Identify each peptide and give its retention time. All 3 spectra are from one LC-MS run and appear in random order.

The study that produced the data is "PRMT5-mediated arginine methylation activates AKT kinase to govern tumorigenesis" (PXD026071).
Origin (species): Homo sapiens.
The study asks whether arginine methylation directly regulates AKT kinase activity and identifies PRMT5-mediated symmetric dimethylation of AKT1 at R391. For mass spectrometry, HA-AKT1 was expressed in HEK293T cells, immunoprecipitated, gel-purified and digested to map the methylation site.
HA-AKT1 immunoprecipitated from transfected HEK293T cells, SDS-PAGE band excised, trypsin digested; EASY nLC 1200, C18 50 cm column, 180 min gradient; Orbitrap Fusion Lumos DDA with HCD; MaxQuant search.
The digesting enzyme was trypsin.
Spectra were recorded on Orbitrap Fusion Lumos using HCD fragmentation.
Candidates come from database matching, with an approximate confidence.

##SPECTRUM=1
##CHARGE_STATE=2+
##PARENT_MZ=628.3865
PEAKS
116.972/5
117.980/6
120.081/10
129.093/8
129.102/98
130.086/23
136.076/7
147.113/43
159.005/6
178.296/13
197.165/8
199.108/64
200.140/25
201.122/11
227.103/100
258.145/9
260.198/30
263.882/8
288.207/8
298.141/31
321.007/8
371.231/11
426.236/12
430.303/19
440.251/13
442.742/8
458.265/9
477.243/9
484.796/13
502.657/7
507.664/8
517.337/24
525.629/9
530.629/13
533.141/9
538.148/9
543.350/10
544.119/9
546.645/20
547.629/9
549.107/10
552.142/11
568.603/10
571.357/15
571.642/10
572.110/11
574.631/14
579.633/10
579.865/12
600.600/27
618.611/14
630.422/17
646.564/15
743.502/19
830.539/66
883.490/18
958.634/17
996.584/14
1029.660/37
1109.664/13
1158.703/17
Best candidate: PEAKSLLSGLLK
How sure: almost certain
Other possibilities: none in contention
Assignments: y1 (147.113); y2 (260.198); y4 (430.303); y5 (517.337); y6 (630.422); y7 (743.502); y8 (830.539); y9 (958.634); y10 (1029.660); y11 (1158.703); y11++ (579.865); b2 (227.103); b3 (298.141); b4 (426.236); b9 (883.490); b10 (996.584); b11 (1109.664); y1-H2O (129.102); y1-NH3 (130.086); a2 (199.108); int(AK) (200.140); int(SL) (201.122); int(LSG) (258.145); int(LLSG) (371.231)
Recorded at 123.1 min

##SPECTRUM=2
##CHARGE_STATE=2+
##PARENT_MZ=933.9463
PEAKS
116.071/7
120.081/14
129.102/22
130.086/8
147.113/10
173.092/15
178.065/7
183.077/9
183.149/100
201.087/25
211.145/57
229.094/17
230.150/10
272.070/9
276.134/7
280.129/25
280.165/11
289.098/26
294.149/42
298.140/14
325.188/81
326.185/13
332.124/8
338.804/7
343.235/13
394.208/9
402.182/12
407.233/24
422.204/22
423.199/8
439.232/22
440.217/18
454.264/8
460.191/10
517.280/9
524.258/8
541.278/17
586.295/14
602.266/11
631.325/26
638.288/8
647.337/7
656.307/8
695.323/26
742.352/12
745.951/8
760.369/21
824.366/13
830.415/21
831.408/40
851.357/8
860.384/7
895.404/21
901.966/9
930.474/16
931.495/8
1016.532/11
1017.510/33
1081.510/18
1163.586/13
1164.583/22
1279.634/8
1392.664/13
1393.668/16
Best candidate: EAPLNNFSVAQ(deam)C(cam)QLM(ox)K
How sure: almost certain
Other possibilities: none in contention
Assignments: y1 (147.113); y2 (294.149); y3 (407.233); y5 (695.323); y6 (824.366); y7 (895.404); y9 (1081.510); b2 (201.087); b3 (298.140); y1-H2O (129.102); y1-NH3 (130.086); y2-CH4SO (230.150); y3-CH4SO (343.235); y4-H2O (517.280); y5-CH4SO (631.325); y6-CH4SO (760.369); y7-CH4SO (831.408); y8-CH4SO (930.474); y9-CH4SO (1017.510); y12-CH4SO (1392.664); b2-H2O (183.077); b3-H2O (280.129); a2 (173.092); int(PLN) (325.188); int(C(cam)QL) (402.182); int(PLNN) (439.232); immonium F (120.081); y12-CH4SO isotope (1393.668)
Recorded at 94.9 min

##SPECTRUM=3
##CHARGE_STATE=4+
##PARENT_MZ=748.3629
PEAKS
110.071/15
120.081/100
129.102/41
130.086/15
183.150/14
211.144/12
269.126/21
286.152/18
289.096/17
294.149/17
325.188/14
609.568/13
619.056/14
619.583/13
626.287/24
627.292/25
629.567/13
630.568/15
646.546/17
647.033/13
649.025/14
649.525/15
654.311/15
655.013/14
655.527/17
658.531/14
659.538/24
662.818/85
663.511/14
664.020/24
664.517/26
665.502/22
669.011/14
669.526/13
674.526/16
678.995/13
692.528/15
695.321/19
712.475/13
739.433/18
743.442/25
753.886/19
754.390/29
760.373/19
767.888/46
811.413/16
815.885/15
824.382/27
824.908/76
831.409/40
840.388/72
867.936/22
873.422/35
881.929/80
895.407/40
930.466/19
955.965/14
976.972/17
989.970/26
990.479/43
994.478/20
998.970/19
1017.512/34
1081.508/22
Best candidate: ERPQDVDQREAPLNNFSVAQ(deam)C(cam)QLM(ox)K
How sure: highly likely
Other possibilities: none in contention
Assignments: y2 (294.149); y5 (695.321); y7 (895.407); y8 (994.478); y9 (1081.508); b2 (286.152); b5 (626.287); b7 (840.388); b10++ (627.292); b11++ (662.818); b13++ (767.888); b14++ (824.908); b15++ (881.929); b17++ (998.970); y1-H2O (129.102); y1-NH3 (130.086); y6-CH4SO (760.373); y7-CH4SO (831.409); y9-CH4SO (1017.512); b2-NH3 (269.126); b11-NH3++ (654.311); b15-NH3++ (873.422); b17-H2O++ (989.970); b17-NH3++ (990.479); int(PL-CO) (183.150); int(PL) (211.144); int(C(cam)Q) (289.096); int(PLN) (325.188); immonium F (120.081)
Recorded at 85.1 min